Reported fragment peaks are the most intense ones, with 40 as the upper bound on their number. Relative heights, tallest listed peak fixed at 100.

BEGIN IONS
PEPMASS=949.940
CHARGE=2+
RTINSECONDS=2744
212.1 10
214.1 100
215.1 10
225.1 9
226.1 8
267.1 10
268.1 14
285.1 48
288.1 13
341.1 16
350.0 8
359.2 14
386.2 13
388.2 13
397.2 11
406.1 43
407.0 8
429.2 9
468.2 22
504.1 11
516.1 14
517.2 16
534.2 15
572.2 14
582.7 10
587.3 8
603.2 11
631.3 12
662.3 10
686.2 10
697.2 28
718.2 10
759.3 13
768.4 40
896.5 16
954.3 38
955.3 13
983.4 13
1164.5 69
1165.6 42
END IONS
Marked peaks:
406.1	y3 +HSY
534.2	y4 +Q
697.2	y5 +Y
768.4	y6 +A
954.3	y7 +W
1164.5	y9 +PI
582.7	y9++
214.1	b2 +NV
285.1	b3 +A
386.2	b4 +T
572.2	b6 +GE
388.2	y3-H2O
516.1	y4-H2O
517.2	y4-NH3
267.1	b3-H2O
268.1	b3-NH3
718.2	b7-NH3
407.0	y3 iso1
955.3	y7 iso1
1165.6	y9 iso1
Proposed sequence: NVATGEYPIWAYQHSY
Confidence in the match: 99%
Molecular formula: C89H119N21O26
Calculated monoisotopic mass: 1897.8635 Da
Share of listed intensity explained: 70%
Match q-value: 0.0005
Protein match: Phosphate-binding protein PstS (pstS, P46338)
Residues: 237-252
Organism: Bacillus subtilis

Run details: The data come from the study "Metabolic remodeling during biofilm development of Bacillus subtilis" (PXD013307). Sample from Bacillus subtilis subsp. subtilis NCIB 3610 = ATCC 6051 = DSM 10. The sample: strain: NCIB 3610; material: pellicle biofilm cells; time: 32 h. Proteins were digested with trypsin. Precursors were fragmented using HCD. The fragment scans are low resolution (about ±0.5 m/z).